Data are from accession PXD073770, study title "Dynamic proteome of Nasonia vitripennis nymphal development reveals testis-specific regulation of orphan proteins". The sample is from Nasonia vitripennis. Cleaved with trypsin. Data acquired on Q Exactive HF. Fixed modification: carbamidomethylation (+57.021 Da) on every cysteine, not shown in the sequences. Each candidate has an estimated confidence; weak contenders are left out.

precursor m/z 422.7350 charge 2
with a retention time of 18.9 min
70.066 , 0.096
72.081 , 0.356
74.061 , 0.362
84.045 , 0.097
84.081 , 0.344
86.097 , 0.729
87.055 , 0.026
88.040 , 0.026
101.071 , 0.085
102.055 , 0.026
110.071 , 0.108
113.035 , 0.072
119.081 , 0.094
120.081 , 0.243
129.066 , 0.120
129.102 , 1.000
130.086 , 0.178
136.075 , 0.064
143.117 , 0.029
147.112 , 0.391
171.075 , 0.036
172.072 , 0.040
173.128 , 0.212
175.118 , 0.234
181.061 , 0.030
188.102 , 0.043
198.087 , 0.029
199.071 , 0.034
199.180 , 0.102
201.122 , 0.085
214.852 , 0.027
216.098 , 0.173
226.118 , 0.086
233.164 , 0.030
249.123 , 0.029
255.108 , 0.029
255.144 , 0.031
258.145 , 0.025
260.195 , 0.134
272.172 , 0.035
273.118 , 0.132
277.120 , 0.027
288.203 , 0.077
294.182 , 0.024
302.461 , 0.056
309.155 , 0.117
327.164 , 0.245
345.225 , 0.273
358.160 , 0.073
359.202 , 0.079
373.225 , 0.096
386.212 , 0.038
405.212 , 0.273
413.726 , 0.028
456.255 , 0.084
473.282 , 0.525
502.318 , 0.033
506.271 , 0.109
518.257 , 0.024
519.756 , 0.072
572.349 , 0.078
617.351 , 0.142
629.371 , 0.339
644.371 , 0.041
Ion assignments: 175.12 y1 +R, 288.20 y2 +L, 345.23 y3 +G, 473.28 y4 +Q, 572.35 y5 +V, 629.37 y6 +G, 216.10 b2 +TN, 273.12 b3 +G, 456.26 y4-17, 198.09 b2-18, 199.07 b2-17, 255.11 b3-18, 74.06 a1, 188.10 a2, 413.73 precursor-18^2+, 72.08 Imm-V, 84.05 Imm-Q-17, 86.10 Imm-L/I, 87.06 Imm-N, 101.07 Imm-Q
Best match: TNGVQGLR (99%)
Mods: none; Monoisotopic mass: 843.4563 Da; Precursor mass error: -1.0 ppm; Intensity explained: 42%; Bond coverage: 6 of 7; Order taken from the database: T1-N2